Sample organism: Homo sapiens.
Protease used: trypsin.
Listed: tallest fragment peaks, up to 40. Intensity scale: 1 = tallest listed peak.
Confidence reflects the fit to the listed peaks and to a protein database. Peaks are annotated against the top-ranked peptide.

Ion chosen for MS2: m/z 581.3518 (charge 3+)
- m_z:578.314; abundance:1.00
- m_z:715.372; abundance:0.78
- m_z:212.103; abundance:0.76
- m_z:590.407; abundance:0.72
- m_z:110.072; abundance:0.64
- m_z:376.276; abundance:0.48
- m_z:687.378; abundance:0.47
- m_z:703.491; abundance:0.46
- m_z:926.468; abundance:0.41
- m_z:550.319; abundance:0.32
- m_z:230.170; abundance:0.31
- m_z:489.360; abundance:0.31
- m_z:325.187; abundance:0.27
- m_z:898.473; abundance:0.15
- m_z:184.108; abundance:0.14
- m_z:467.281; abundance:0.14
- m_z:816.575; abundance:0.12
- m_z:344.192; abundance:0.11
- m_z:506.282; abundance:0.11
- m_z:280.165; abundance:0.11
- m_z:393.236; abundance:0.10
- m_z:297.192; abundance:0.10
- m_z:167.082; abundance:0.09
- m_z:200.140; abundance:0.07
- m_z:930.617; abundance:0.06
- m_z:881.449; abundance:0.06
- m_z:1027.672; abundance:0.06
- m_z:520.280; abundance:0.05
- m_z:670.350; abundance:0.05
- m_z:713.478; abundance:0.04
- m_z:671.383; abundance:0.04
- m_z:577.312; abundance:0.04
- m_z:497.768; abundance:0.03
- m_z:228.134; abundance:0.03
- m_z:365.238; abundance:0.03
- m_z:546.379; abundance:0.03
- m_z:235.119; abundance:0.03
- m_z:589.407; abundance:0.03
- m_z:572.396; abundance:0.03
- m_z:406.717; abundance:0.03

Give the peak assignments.
376.276 -> y1; 489.360 -> y2; 590.407 -> y3; 703.491 -> y4; 816.575 -> y5; 930.617 -> y6; 1027.672 -> y7; 393.236 -> b1; 578.314 -> b3; 715.372 -> b4; 406.717 -> b5++; 926.468 -> b6; 520.280 -> b7++; 572.396 -> y3-H2O; 365.238 -> a1; 550.319 -> a3; 687.378 -> a4; 898.473 -> a6; 184.108 -> int. PN-CO; 200.140 -> int. NI-CO; 212.103 -> int. PN; 228.134 -> int. NI; 235.119 -> int. HP; 325.187 -> int. PNI; 110.072 -> immonium H; 230.170 -> cleaved tag

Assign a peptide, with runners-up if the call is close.
(+229.16)-YGQHPNIITLK(+229.16)
Estimated confidence: 0.99

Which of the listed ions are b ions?
b1, b3, b4, b5, b6 and b7.